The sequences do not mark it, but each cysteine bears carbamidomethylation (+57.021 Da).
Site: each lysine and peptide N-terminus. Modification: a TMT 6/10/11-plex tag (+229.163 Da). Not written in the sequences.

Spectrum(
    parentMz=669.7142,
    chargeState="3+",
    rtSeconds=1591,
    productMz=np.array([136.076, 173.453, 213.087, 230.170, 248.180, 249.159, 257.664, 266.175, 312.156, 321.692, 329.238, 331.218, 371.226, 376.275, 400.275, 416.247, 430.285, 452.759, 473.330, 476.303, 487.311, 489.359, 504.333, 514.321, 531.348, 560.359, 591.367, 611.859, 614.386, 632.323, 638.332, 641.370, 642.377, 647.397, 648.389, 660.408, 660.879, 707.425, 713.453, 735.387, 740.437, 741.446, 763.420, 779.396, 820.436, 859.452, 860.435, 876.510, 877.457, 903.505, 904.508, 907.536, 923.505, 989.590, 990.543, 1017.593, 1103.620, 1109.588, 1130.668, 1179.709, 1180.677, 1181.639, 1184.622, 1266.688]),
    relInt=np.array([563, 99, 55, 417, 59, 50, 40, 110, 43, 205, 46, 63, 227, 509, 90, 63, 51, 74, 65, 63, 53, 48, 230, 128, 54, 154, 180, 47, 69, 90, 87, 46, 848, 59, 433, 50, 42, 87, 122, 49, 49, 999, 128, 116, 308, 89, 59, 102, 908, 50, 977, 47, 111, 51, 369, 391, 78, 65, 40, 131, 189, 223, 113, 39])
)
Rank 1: GINQVYIIGGDGSQK (99%)
Modifications: only the fixed ones | Precursor neutral mass: 2006.121 Da
Peak identities:
136.076,Y immonium
230.170,cleaved tag
376.275,y1
400.275,b2
487.311,y2-NH3
504.333,y2
514.321,b3
591.367,y3
614.386,a4
642.377,b4
648.389,y4
713.453,a5
741.446,b5
763.420,y5
820.436,y6
859.452,y7-H2O
860.435,y7-NH3
876.510,a6
877.457,y7
904.508,b6
990.543,y8
1017.593,b7
1103.620,y9
1130.668,b8
1266.688,y10

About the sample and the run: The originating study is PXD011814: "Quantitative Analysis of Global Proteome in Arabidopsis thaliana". organism=Arabidopsis thaliana. Sample details: material: seedling. Digestion enzyme: trypsin. How were the spectra acquired? On Q Exactive, using HCD.